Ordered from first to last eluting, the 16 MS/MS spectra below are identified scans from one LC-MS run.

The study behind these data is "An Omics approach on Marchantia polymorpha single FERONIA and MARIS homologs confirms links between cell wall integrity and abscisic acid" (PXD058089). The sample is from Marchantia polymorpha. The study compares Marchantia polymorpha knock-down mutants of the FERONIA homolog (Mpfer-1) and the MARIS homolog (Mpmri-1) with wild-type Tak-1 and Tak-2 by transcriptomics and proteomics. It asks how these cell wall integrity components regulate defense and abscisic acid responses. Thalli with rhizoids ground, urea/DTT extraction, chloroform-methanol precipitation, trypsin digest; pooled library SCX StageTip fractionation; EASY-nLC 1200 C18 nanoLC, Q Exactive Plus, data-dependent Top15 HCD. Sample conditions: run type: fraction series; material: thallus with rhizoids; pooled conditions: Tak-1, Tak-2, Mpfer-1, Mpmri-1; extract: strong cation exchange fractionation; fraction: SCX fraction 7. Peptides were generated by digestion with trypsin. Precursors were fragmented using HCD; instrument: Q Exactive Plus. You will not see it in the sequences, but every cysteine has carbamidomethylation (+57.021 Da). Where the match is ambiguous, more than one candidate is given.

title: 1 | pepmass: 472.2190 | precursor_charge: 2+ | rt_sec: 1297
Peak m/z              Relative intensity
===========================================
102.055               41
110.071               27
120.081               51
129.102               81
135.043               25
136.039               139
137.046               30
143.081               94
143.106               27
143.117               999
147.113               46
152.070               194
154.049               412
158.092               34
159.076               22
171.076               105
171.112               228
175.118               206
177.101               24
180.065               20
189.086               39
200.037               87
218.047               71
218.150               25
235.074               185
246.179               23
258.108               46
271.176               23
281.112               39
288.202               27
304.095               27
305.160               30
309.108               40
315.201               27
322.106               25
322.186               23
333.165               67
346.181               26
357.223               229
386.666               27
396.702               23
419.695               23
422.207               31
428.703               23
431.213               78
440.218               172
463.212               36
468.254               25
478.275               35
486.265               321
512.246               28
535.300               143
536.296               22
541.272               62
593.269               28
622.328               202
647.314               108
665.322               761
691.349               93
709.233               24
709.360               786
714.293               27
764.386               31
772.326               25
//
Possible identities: {"SM(+15.99)SSGGVFR": "99%"}
Molecular formula: C38H62N12O14S; Theoretical neutral mass: 942.4229 Da; Backbone bonds with an ion: 7 of 8
Peak labels:
mz,ion
120.081,imm F
158.092,y(1)-NH3
171.076,b(2)-CH4SO
175.118,y(1)
235.074,b(2)
258.108,b(3)-CH4SO
304.095,b(3)-H2O
305.160,y(2)-NH3
322.106,b(3)
322.186,y(2)
346.181,y(7)-H2O++
396.702,y(8)-CH4SO++
419.695,y(8)-H2O++
428.703,y(8)++
440.218,precursor-CH4SO++
463.212,precursor-H2O++
478.275,y(4)
535.300,y(5)
622.328,y(6)
691.349,y(7)-H2O
709.360,y(7)

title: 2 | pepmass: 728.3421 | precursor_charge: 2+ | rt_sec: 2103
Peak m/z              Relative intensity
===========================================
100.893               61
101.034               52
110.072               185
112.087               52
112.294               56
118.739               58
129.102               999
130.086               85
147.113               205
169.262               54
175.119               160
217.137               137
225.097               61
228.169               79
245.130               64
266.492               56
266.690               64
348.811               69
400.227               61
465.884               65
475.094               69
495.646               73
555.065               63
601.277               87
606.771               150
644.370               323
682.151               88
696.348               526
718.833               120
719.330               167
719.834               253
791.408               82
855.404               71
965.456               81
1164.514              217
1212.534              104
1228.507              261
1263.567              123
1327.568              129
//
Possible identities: {"KVEEDGEVM(+15.99)TFR": "90%"}
Molecular formula: C61H98N16O23S; Theoretical neutral mass: 1454.6711 Da; Backbone bonds with an ion: 4 of 11
Peak labels:
mz,ion
112.087,imm R-NH3
175.119,y(1)
228.169,b(2)
601.277,b(5)
719.330,precursor-H2O++
719.834,precursor-NH3++
855.404,y(7)
1164.514,y(10)-CH4SO
1228.507,y(10)
1263.567,b(11)-H2O
1327.568,y(11)

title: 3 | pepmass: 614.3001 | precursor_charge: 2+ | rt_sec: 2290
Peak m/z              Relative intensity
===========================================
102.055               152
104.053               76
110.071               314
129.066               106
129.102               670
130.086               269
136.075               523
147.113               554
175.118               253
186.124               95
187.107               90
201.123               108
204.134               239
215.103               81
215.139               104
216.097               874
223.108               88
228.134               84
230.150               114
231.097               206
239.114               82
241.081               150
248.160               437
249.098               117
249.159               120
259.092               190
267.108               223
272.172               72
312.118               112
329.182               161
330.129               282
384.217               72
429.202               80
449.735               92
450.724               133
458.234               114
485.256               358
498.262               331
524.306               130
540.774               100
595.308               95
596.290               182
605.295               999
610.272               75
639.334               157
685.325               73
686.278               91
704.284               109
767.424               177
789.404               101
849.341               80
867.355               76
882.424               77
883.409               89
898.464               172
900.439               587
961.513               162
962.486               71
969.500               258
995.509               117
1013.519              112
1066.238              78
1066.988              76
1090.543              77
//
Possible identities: {"EEAMKDYITK": "99%"}
Molecular formula: C53H86N12O19S; Theoretical neutral mass: 1226.5853 Da; Backbone bonds with an ion: 8 of 9
Peak labels:
mz,ion
102.055,a(1)
104.053,imm M
129.102,y(1)-H2O
130.086,y(1)-NH3
136.075,imm Y
147.113,y(1)
215.139,internal-IT
230.150,y(2)-H2O
231.097,a(2)
241.081,b(2)-H2O
248.160,y(2)
259.092,b(2)
312.118,b(3)-H2O
330.129,b(3)
384.217,y(6)++
449.735,y(7)++
485.256,y(8)++
524.306,y(4)
540.774,y(9)-H2O++
605.295,precursor-H2O++
639.334,y(5)
686.278,b(6)-H2O
704.284,b(6)
767.424,y(6)
849.341,b(7)-H2O
867.355,b(7)
898.464,y(7)
969.500,y(8)

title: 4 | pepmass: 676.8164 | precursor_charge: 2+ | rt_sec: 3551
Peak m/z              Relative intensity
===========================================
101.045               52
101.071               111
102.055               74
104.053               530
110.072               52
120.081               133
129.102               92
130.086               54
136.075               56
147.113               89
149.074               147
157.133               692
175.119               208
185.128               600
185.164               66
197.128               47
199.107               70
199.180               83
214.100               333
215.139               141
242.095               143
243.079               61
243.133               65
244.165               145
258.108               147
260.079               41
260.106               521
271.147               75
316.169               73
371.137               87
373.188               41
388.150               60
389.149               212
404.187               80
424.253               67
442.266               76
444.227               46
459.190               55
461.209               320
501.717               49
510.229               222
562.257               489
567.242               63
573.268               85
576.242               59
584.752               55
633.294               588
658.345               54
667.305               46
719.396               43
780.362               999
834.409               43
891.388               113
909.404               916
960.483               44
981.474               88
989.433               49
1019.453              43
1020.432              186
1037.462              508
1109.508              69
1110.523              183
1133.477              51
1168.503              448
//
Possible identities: {"AIMQEFATGGGDR": "99%"}
Molecular formula: C56H89N17O20S; Theoretical neutral mass: 1351.6190 Da; Backbone bonds with an ion: 9 of 12
Peak labels:
mz,ion
101.071,imm Q
102.055,imm E
104.053,imm M
120.081,imm F
157.133,a(2)
175.119,y(1)
185.128,b(2)
258.108,internal-QE
260.106,internal-MQ
316.169,b(3)
371.137,internal-MQE-H2O
373.188,internal-IMQ
389.149,internal-MQE
404.187,y(4)
444.227,b(4)
461.209,y(5)
510.229,y(10)-H2O++
562.257,y(6)
573.268,b(5)
576.242,y(11)-NH3++
584.752,y(11)++
633.294,y(7)
780.362,y(8)
891.388,y(9)-H2O
909.404,y(9)
989.433,b(10)-NH3
1019.453,y(10)-H2O
1020.432,y(10)-NH3
1037.462,y(10)
1168.503,y(11)

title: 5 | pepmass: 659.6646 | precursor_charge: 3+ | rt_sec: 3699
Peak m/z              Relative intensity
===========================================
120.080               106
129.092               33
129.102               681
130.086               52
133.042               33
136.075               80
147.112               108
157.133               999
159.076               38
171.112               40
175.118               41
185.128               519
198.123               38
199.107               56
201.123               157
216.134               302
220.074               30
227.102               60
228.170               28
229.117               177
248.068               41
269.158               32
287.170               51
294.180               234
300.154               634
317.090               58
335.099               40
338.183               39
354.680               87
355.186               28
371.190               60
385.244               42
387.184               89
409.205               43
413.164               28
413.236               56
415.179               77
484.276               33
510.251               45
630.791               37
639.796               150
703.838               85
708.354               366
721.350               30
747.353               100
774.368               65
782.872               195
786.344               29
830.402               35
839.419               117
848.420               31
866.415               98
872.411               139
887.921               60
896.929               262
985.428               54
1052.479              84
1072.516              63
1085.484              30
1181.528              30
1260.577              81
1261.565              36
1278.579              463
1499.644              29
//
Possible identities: {"ALDLASKPEGEGTPTTDFK": "99%"}
Molecular formula: C86H137N21O32; Theoretical neutral mass: 1975.9739 Da; Backbone bonds with an ion: 14 of 18
Peak labels:
mz,ion
120.080,imm F
129.102,y(1)-H2O
130.086,y(1)-NH3
147.112,y(1)
157.133,a(2)
159.076,internal-AS
171.112,internal-TP-CO
185.128,b(2)
198.123,internal-SK-H2O
199.107,internal-TP
201.123,internal-LD-CO
216.134,internal-SK
227.102,internal-PE
229.117,internal-LD
269.158,internal-ASK-H2O
287.170,internal-ASK
294.180,y(2)
300.154,b(3)
354.680,y(6)++
385.244,a(4)
387.184,internal-DLAS
409.205,y(3)
413.164,internal-PEGE
413.236,b(4)
415.179,internal-PTTD
484.276,b(5)
510.251,y(4)
630.791,y(12)-H2O++
639.796,y(12)++
703.838,y(13)++
708.354,y(6)
747.353,y(14)++
774.368,y(15)-NH3++
782.872,y(15)++
830.402,y(16)-H2O++
839.419,y(16)++
848.420,y(8)-H2O
866.415,y(8)
887.921,y(17)-H2O++
896.929,y(17)++
1052.479,y(10)
1181.528,y(11)
1260.577,y(12)-H2O
1261.565,y(12)-NH3
1278.579,y(12)

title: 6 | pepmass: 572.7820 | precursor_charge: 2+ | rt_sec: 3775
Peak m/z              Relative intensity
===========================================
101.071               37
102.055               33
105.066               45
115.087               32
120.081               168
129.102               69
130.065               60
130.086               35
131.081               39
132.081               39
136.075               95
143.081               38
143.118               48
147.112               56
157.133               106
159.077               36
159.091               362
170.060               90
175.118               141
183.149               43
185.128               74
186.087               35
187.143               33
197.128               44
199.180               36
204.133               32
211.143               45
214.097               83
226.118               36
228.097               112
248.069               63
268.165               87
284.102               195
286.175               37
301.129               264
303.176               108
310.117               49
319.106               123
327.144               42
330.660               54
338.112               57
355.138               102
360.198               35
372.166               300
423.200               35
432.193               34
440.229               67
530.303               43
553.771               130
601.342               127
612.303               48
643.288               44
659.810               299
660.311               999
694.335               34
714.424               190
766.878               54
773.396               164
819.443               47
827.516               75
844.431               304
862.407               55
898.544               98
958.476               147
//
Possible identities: {"WNALPMEQR": "99%"}
Molecular formula: C50H77N15O14S; Theoretical neutral mass: 1143.5495 Da; Backbone bonds with an ion: 6 of 8
Peak labels:
mz,ion
101.071,imm Q
102.055,imm E
157.133,internal-AL-CO
159.091,imm W
175.118,y(1)
183.149,internal-LP-CO
185.128,internal-AL
186.087,internal-NA
211.143,internal-LP
284.102,b(2)-NH3
301.129,b(2)
303.176,y(2)
330.660,y(5)++
355.138,b(3)-NH3
372.166,b(3)
643.288,y(5)-NH3
660.311,y(5)
773.396,y(6)
844.431,y(7)
958.476,y(8)
Apparently also in the isolation window: SCAILAAVGQR (2+), giving b(2) 248.069, b(3) 319.106, y(3) 360.198, b(4) 432.193, y(5) 530.303, y(6) 601.342, y(7) 714.424, y(9) 898.544

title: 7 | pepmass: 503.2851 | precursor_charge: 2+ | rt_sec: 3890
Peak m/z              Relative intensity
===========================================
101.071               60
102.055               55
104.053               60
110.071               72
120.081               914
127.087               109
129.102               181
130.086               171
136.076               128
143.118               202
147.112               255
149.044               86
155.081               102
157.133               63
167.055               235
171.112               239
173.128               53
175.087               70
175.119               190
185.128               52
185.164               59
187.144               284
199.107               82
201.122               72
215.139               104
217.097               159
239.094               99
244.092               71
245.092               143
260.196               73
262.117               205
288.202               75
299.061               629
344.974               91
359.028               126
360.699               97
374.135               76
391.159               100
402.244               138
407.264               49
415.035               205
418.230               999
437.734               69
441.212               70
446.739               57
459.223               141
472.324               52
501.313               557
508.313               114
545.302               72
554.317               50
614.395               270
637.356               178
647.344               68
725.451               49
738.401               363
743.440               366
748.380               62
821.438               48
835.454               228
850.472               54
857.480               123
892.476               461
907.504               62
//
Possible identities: {"LGPTETFLK": "99%"}
Molecular formula: C47H76N10O14; Theoretical neutral mass: 1004.5542 Da; Backbone bonds with an ion: 8 of 8
Peak labels:
mz,ion
102.055,imm E
120.081,imm F
127.087,internal-GP-CO
129.102,y(1)-H2O
130.086,y(1)-NH3
143.118,a(2)
147.112,y(1)
155.081,internal-GP
171.112,b(2)
199.107,internal-PT
260.196,y(2)
360.699,y(6)-H2O++
407.264,y(3)
418.230,y(7)++
437.734,y(8)-H2O++
446.739,y(8)++
508.313,y(4)
637.356,y(5)
738.401,y(6)
835.454,y(7)
892.476,y(8)
Apparently also in the isolation window: FNEIVNLR (2+), giving y(1) 175.119, b(2) 262.117, y(2) 288.202, b(3) 391.159, y(3) 402.244, y(4) 501.313, y(5) 614.395, y(6) 743.440, y(7) 857.480

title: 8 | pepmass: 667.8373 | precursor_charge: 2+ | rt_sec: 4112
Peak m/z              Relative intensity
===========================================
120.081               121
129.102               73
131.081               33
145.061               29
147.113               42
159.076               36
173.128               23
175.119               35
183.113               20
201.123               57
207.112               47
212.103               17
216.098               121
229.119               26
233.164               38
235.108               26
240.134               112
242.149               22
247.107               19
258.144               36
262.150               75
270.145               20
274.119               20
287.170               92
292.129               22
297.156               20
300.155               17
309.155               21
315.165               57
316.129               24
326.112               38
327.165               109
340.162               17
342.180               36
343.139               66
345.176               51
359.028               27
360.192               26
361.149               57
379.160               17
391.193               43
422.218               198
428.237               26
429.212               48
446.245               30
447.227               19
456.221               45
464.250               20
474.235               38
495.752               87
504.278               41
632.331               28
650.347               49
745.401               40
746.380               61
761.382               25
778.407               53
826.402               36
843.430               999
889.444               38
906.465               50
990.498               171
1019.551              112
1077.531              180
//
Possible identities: {"GSLSFPNQLESR": "99%"}
Molecular formula: C57H91N17O20; Theoretical neutral mass: 1333.6626 Da; Backbone bonds with an ion: 10 of 11
Peak labels:
mz,ion
120.081,imm F
145.061,b(2)
173.128,internal-SL-CO
175.119,y(1)
183.113,internal-SL-H2O
201.123,internal-SL
207.112,internal-SF-CO
212.103,internal-PN
235.108,internal-SF
240.134,b(3)-H2O
242.149,internal-QL
258.144,b(3)
262.150,y(2)
327.165,b(4)-H2O
340.162,internal-PNQ
345.176,b(4)
391.193,y(3)
422.218,y(7)++
474.235,b(5)-H2O
495.752,y(8)++
504.278,y(4)
632.331,y(5)
746.380,y(6)
826.402,y(7)-NH3
843.430,y(7)
990.498,y(8)
1077.531,y(9)
Apparently also in the isolation window: SAGVLQQGFEAVK (2+), giving y(1) 147.113, b(2) 159.076, b(3) 216.098, b(4) 315.165, y(6) 650.347, y(7) 778.407, y(8) 906.465, y(9) 1019.551

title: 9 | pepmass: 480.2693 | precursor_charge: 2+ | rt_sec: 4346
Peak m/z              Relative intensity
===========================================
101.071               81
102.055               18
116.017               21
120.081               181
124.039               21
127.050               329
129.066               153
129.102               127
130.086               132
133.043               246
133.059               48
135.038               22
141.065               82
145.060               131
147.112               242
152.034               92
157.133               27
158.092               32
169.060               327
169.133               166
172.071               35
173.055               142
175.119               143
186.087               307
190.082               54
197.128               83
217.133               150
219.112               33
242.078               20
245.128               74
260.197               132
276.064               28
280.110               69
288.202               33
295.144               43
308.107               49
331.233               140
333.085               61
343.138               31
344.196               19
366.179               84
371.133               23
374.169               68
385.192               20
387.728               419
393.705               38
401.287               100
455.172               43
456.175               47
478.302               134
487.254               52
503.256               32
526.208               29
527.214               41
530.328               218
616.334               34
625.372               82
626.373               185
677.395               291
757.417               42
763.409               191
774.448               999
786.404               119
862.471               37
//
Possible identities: {"GQPFELLR": "99%"}
Molecular formula: C44H70N12O12; Theoretical neutral mass: 958.5236 Da; Backbone bonds with an ion: 6 of 7
Peak labels:
mz,ion
101.071,imm Q
102.055,imm E
120.081,imm F
158.092,a(2)
169.060,b(2)-NH3
175.119,y(1)
186.087,b(2)
217.133,internal-PF-CO
245.128,internal-PF
288.202,y(2)
374.169,internal-PFE
387.728,y(6)++
401.287,y(3)
487.254,internal-PFEL
530.328,y(4)
677.395,y(5)
757.417,y(6)-NH3
774.448,y(6)

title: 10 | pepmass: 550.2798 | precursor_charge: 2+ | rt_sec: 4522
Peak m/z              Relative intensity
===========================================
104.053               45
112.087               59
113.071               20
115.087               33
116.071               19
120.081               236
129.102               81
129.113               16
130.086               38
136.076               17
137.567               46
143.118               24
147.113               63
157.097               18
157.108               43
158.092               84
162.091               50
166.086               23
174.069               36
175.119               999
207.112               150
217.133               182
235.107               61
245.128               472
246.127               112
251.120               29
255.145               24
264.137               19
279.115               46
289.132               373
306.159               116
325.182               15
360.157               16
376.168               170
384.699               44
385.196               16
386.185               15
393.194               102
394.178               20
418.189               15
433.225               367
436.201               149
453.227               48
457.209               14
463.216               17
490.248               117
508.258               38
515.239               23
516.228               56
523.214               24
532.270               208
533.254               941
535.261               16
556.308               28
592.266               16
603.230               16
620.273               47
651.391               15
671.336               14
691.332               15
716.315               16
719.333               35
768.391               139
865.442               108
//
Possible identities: {"FSPPDFYVK": "90%"}
Molecular formula: C55H74N10O14; Theoretical neutral mass: 1098.5386 Da; Backbone bonds with an ion: 5 of 8
Peak labels:
mz,ion
120.081,imm F
129.102,y(1)-H2O
130.086,y(1)-NH3
136.076,imm Y
147.113,y(1)
207.112,a(2)
235.107,b(2)
384.699,y(6)++
433.225,y(7)++
556.308,y(4)
671.336,y(5)
768.391,y(6)
865.442,y(7)

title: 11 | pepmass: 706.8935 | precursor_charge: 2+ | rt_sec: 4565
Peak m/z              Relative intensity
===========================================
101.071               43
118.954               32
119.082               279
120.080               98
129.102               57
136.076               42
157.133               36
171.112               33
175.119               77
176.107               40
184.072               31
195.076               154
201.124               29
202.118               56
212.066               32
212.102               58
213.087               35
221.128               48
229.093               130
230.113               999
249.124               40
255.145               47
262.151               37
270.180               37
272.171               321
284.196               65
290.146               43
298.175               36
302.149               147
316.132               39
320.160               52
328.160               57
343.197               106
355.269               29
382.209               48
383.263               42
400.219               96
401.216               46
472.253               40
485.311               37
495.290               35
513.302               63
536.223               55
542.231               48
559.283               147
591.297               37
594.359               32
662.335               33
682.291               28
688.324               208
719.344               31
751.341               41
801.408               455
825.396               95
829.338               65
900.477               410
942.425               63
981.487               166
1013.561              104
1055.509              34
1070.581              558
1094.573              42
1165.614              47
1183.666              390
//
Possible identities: {"TQIGLVIESAEPR": "99%"}
Molecular formula: C61H105N17O21; Theoretical neutral mass: 1411.7671 Da; Backbone bonds with an ion: 11 of 12
Peak labels:
mz,ion
101.071,imm Q
171.112,internal-IG
175.119,y(1)
202.118,a(2)
212.102,b(2)-H2O
213.087,b(2)-NH3
230.113,b(2)
255.145,y(2)-NH3
270.180,internal-GLV
272.171,y(2)
284.196,internal-IGL
343.197,b(3)
382.209,b(4)-H2O
383.263,internal-IGLV
400.219,b(4)
401.216,y(3)
472.253,y(4)
485.311,a(5)
495.290,b(5)-H2O
513.302,b(5)
559.283,y(5)
594.359,b(6)-H2O
688.324,y(6)
801.408,y(7)
900.477,y(8)
1013.561,y(9)
1070.581,y(10)
1183.666,y(11)

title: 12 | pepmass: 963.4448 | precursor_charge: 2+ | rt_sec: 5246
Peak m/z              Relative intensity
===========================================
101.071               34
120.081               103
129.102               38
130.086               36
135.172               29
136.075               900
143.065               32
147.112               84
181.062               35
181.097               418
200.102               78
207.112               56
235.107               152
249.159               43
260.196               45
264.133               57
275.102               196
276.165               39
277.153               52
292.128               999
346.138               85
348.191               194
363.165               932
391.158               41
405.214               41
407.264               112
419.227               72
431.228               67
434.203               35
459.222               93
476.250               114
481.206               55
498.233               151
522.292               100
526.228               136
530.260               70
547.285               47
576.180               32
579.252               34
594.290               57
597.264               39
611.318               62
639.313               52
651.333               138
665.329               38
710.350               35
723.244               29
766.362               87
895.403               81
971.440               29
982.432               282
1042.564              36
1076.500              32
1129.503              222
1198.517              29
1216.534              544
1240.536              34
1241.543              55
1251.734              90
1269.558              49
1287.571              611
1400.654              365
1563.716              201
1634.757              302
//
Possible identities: {"YQAYLASFSEDEDFLK": "99%"}
Molecular formula: C89H124N18O30; Theoretical neutral mass: 1924.8731 Da; Backbone bonds with an ion: 14 of 15
Peak labels:
mz,ion
101.071,imm Q
120.081,imm F
129.102,y(1)-H2O
130.086,y(1)-NH3
136.075,imm Y
147.112,y(1)
200.102,internal-QA
207.112,internal-AY-CO
235.107,internal-AY
249.159,internal-YL-CO
260.196,y(2)
264.133,a(2)
275.102,b(2)-NH3
277.153,internal-YL
292.128,b(2)
346.138,b(3)-NH3
348.191,internal-AYL
363.165,b(3)
407.264,y(3)
419.227,internal-AYLA
476.250,internal-QAYL
498.233,a(4)
522.292,y(4)
526.228,b(4)
611.318,a(5)
639.313,b(5)
651.333,y(5)
710.350,b(6)
766.362,y(6)
895.403,y(7)
982.432,y(8)
1129.503,y(9)
1198.517,y(10)-H2O
1216.534,y(10)
1269.558,y(11)-H2O
1287.571,y(11)
1400.654,y(12)
1563.716,y(13)
1634.757,y(14)

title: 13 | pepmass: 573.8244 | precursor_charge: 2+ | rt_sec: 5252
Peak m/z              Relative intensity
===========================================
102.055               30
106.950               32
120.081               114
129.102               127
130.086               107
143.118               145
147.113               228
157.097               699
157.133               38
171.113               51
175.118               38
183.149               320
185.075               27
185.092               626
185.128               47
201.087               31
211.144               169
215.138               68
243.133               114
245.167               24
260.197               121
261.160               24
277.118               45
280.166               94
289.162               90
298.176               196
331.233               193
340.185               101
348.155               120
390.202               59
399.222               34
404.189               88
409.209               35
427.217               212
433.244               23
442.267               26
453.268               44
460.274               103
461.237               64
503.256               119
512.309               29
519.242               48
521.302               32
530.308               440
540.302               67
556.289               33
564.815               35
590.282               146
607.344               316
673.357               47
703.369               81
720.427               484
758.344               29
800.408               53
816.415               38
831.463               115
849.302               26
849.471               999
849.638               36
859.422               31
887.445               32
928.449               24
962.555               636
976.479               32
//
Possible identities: {"SPIEIFEALK": "99%"}
Molecular formula: C54H87N11O16; Theoretical neutral mass: 1145.6332 Da; Backbone bonds with an ion: 9 of 9
Peak labels:
mz,ion
102.055,imm E
120.081,imm F
129.102,y(1)-H2O
130.086,y(1)-NH3
147.113,y(1)
157.097,a(2)
157.133,internal-AL-CO
183.149,internal-PI-CO
185.092,b(2)
185.128,internal-AL
201.087,internal-EA
211.144,internal-PI
215.138,internal-IE-CO
243.133,internal-IE
260.197,y(2)
261.160,internal-IF
277.118,internal-FE
280.166,b(3)-H2O
298.176,b(3)
331.233,y(3)
340.185,internal-PIE
348.155,internal-FEA
390.202,internal-EIF
399.222,a(4)
409.209,b(4)-H2O
427.217,b(4)
442.267,y(4)-H2O
453.268,internal-PIEI
460.274,y(4)
461.237,internal-IFEA
512.309,a(5)
519.242,internal-EIFE
521.302,y(9)-H2O++
530.308,y(9)++
540.302,b(5)
564.815,precursor-H2O++
607.344,y(5)
720.427,y(6)
816.415,b(7)
831.463,y(7)-H2O
849.471,y(7)
887.445,b(8)
962.555,y(8)

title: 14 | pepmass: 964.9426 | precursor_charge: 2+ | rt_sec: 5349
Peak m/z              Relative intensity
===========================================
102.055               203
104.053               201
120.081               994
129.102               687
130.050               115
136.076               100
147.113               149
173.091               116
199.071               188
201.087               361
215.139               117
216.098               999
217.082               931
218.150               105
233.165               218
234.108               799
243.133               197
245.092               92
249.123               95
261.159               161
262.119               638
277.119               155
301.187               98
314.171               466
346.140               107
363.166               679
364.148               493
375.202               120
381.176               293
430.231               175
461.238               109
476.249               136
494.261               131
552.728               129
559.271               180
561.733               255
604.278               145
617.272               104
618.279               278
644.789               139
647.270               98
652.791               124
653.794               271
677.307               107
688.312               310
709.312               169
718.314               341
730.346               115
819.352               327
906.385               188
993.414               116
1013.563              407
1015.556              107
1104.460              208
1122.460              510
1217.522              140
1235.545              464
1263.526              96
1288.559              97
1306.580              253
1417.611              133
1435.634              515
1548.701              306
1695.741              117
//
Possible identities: {"TAKEEEMSSEIAELFNT": "99%"}
Molecular formula: C81H129N19O33S; Theoretical neutral mass: 1927.8721 Da; Backbone bonds with an ion: 14 of 16
Peak labels:
mz,ion
102.055,y(1)-H2O
104.053,imm M
120.081,imm F
173.091,b(2)
201.087,internal-AE
215.139,internal-EI-CO
216.098,y(2)-H2O
217.082,y(2)-NH3
233.165,internal-LF-CO
234.108,y(2)
243.133,internal-EI
261.159,internal-LF
262.119,internal-FN
301.187,b(3)
314.171,internal-EIA
363.166,y(3)-H2O
364.148,y(3)-NH3
375.202,internal-LFN
381.176,y(3)
430.231,b(4)
461.238,internal-AELF
476.249,y(4)-H2O
494.261,y(4)
552.728,b(10)-H2O++
559.271,b(5)
561.733,b(10)++
618.279,b(11)++
644.789,b(12)-H2O++
653.794,b(12)++
677.307,y(6)-NH3
688.312,b(6)
709.312,b(13)-H2O++
718.314,b(13)++
819.352,b(7)
906.385,b(8)
993.414,b(9)
1122.460,b(10)
1217.522,b(11)-H2O
1235.545,b(11)
1288.559,b(12)-H2O
1306.580,b(12)
1417.611,b(13)-H2O
1435.634,b(13)
1548.701,b(14)

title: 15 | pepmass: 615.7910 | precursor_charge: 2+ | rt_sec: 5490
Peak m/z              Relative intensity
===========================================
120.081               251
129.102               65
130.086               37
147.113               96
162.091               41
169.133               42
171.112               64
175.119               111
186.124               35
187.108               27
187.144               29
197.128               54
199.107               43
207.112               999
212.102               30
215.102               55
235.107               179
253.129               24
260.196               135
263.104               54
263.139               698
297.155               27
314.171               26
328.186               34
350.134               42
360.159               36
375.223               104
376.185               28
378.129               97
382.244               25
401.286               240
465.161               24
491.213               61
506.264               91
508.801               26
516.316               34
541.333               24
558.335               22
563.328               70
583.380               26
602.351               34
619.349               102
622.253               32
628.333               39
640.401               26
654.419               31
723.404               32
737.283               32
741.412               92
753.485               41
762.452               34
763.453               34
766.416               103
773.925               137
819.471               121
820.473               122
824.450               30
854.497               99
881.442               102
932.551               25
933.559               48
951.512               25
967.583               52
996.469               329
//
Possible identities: {"SFDDFLMDLK": "99%"}
Molecular formula: C56H83N11O18S; Theoretical neutral mass: 1229.5638 Da; Backbone bonds with an ion: 8 of 9
Peak labels:
mz,ion
120.081,imm F
129.102,y(1)-H2O
130.086,y(1)-NH3
147.113,y(1)
207.112,a(2)
235.107,b(2)
260.196,y(2)
263.104,internal-FD
350.134,b(3)
360.159,internal-LMD
375.223,y(3)
376.185,internal-DFL
378.129,internal-FDD
465.161,b(4)
491.213,internal-DDFL
506.264,y(4)
619.349,y(5)
766.416,y(6)
881.442,y(7)
996.469,y(8)

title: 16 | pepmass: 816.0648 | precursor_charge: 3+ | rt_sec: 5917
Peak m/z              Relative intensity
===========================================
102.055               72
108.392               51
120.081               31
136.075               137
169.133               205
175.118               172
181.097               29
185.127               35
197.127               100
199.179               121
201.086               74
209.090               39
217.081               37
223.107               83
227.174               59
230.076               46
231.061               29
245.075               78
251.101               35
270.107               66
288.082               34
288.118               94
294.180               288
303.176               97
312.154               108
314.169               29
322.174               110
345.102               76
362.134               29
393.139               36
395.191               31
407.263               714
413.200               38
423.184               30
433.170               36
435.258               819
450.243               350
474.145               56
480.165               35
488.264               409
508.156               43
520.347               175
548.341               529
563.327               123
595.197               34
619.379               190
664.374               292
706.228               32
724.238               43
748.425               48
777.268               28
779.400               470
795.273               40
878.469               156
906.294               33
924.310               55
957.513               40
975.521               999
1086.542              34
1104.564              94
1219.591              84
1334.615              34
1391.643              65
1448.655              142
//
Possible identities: {"(-17.03)-QPLLIAESYGGDDEPVDTIFQR": "99%"}
Molecular formula: C109H164N26O38; Theoretical neutral mass: 2445.1700 Da; Backbone bonds with an ion: 19 of 21
Peak labels:
mz,ion
102.055,imm E
120.081,imm F
136.075,imm Y
169.133,internal-PV-CO
175.118,y(1)
181.097,a(2)
185.127,internal-IA
197.127,internal-PV
199.179,internal-LL-CO
201.086,internal-AE
209.090,b(2)
217.081,internal-ES
223.107,internal-SY-CO
227.174,internal-LL
230.076,internal-GGD
231.061,internal-DD
245.075,internal-DE
251.101,internal-SY
270.107,internal-AES-H2O
288.082,internal-GDD
288.118,internal-AES
294.180,a(3)
303.176,y(2)
312.154,internal-PVD
314.169,internal-IAE
322.174,b(3)
345.102,internal-GGDD
393.139,internal-YGGD
407.263,a(4)
413.200,internal-PVDT
435.258,b(4)
450.243,y(3)
488.264,y(8)++
520.347,a(5)
548.341,b(5)
563.327,y(4)
619.379,b(6)
664.374,y(5)
748.425,b(7)
779.400,y(6)
878.469,y(7)
957.513,y(8)-H2O
975.521,y(8)
1086.542,y(9)-H2O
1104.564,y(9)
1219.591,y(10)
1334.615,y(11)
1391.643,y(12)
1448.655,y(13)